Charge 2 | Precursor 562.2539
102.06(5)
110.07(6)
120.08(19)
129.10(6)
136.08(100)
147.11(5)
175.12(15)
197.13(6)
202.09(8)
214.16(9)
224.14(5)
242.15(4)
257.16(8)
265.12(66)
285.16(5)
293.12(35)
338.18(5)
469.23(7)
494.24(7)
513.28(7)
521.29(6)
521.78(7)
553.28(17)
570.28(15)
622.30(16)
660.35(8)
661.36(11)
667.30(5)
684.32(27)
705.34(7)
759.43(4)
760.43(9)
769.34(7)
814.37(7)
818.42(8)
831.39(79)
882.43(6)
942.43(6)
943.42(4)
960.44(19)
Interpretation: YEFNTMYR, probability 99%
Mods: none
Monoisotopic mass: 1122.4804 Da
Bond coverage: 6 of 7
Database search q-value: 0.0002
Protein match: CTP synthase (pyrG, A0AB35G1U6)
Position in protein: 468-475
Protein's organism: Leuconostoc gelidum
Ions assigned:
102.06(5) imm E
110.07(6) none
120.08(19) imm F
129.10(6) none
136.08(100) imm Y
147.11(5) none
175.12(15) y1
197.13(6) none
202.09(8) none
214.16(9) none
224.14(5) none
242.15(4) none
257.16(8) none
265.12(66) a2
285.16(5) none
293.12(35) b2
338.18(5) none
469.23(7) y3
494.24(7) none
513.28(7) none
521.29(6) none
521.78(7) none
553.28(17) none
570.28(15) y4
622.30(16) none
660.35(8) none
661.36(11) none
667.30(5) y5-NH3
684.32(27) y5
705.34(7) none
759.43(4) none
760.43(9) none
769.34(7) none
814.37(7) y6-NH3
818.42(8) none
831.39(79) y6
882.43(6) none
942.43(6) y7-H2O
943.42(4) y7-NH3
960.44(19) y7

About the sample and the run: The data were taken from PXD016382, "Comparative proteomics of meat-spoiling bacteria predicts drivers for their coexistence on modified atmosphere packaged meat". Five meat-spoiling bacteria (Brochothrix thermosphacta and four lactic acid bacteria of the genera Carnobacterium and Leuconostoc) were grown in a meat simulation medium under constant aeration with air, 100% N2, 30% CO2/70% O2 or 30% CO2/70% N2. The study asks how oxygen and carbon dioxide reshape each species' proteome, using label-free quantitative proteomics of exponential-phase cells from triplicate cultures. Recorded for this sample: material: bacterial cells; medium: meat simulation medium; time: exponential growth phase. The peptides come from proteins digested with trypsin. The mass spectrometer used was Q Exactive HF-X, with HCD as the fragmentation method.